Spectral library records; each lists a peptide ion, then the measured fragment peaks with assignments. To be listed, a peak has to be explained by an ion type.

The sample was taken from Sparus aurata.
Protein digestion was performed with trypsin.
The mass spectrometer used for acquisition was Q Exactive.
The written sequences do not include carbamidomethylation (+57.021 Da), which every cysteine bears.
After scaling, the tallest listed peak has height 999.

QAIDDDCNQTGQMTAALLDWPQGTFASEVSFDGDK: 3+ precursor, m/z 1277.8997
302.112   72 "internal-DW" / 313.187   136 "b3+" / 319.161   286 "y3+" / 384.186   101 "y7++" / 413.241   83 "internal-ALLD"
434.188   198 "y4+" / 581.258   86 "y5+" / 658.265   111 "b6+" / 668.287   429 "y6+" / 767.356   98 "y7+"
783.854   89 "y15-H2O++" / 792.859   452 "y15++" / 885.897   125 "y16++" / 896.398   116 "y8+" / 983.431   277 "y9+"
1043.375   152 "b9-NH3+" / 1054.466   182 "y10+" / 1060.398   105 "b9+" / 1144.428   100 "b10-NH3+" / 1161.449   116 "b10+"
1201.536   230 "y11+" / 1341.596   80 "y13-H2O+" / 1346.529   96 "b12+" / 1359.609   419 "y13+" / 1460.545   91 "b13-NH3+"
1487.676   88 "y14+" / 1488.676   98 "y14+ M+1" / 1567.703   170 "y15-NH3+" / 1584.718   999 "y15+" / 1770.800   126 "y16+"
1885.816   131 "y17+" / 1886.822   208 "y17+ M+1" / 1998.915   140 "y18+"
Confidence in the match: high

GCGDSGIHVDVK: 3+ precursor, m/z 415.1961
86.097   561 "Imm-L/I" / 88.040   69 "Imm-D" / 110.071   744 "Imm-H" / 127.050   259 "internal-SG-H2O" / 129.102   795 "y1-H2O+"
130.086   542 "y1-NH3+" / 133.043   82 "Imm-C(cam)" / 145.061   131 "internal-SG" / 147.113   831 "y1+" / 173.055   83 "internal-GD"
187.107   155 "internal-VD-CO" / 190.064   144 "a2+" / 209.139   96 "internal-HV-CO" / 215.102   196 "internal-VD" / 218.059   180 "b2+"
237.134   121 "internal-HV" / 240.134   58 "internal-SGI-H2O" / 246.181   999 "y2+" / 251.150   68 "internal-IH" / 258.144   109 "internal-SGI"
299.170   64 "y5++" / 308.171   57 "internal-GIH" / 317.108   83 "internal-GDSG" / 352.161   376 "internal-HVD" / 361.208   75 "y3+"
384.223   81 "y7++" / 427.740   66 "y8++" / 451.229   72 "internal-HVDV" / 460.275   142 "y4+" / 465.245   56 "internal-IHVD"
513.763   78 "y10++" / 597.334   271 "y5+"
Confidence in the match: high

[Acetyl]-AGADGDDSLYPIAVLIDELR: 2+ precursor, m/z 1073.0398
171.076   68 "b2+" / 175.119   39 "y1+" / 201.123   18 "internal-SL" / 211.144   21 "internal-PI" / 214.118   52 "a3+"
242.113   99 "b3+" / 244.092   83 "internal-GAD" / 271.176   17 "y2-NH3+" / 282.181   28 "internal-PIA" / 288.082   29 "internal-DGD"
288.203   68 "y2+" / 301.114   19 "internal-GADG" / 357.139   53 "b4+" / 359.118   22 "internal-ADGD" / 375.114   29 "internal-GDDS"
381.248   40 "internal-PIAV" / 403.109   59 "internal-DGDD" / 414.161   47 "b5+" / 417.243   90 "y3+" / 471.247   23 "internal-LIDE"
494.332   26 "internal-PIAVL" / 515.246   22 "y4-NH3+" / 529.187   74 "b6+" / 532.272   78 "y4+" / 644.215   54 "b7+"
645.354   40 "y5+" / 713.233   171 "b8-H2O+" / 731.245   109 "b8+" / 758.439   170 "y6+" / 826.320   55 "b9-H2O+"
857.506   76 "y7+" / 928.546   101 "y8+" / 1138.680   999 "y10+" / 1301.745   410 "y11+" / 1414.828   89 "y12+"
1501.861   62 "y13+" / 1616.895   44 "y14+"
Confidence in the match: high

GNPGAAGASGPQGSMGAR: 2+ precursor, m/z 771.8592
127.087   199 "internal-PG-CO" / 155.081   439 "internal-PG" / 175.119   197 "y1+" / 226.118   691 "internal-PQ" / 297.155   594 "internal-PGAA"
309.119   443 "b4-NH3+" / 326.143   127 "b4+" / 354.177   146 "internal-PGAAG" / 380.155   427 "b5-NH3+" / 425.213   143 "internal-PGAAGA"
451.192   420 "b6-NH3+" / 508.212   138 "b7-NH3+" / 578.269   347 "y6+" / 686.321   925 "y16++" / 803.380   472 "y8+"
860.400   945 "y9+" / 947.435   999 "y10+" / 1018.465   370 "y11+" / 1075.491   916 "y12+" / 1146.529   638 "y13+"
1217.557   197 "y14+" / 1274.586   237 "y15+"
Confidence in the match: high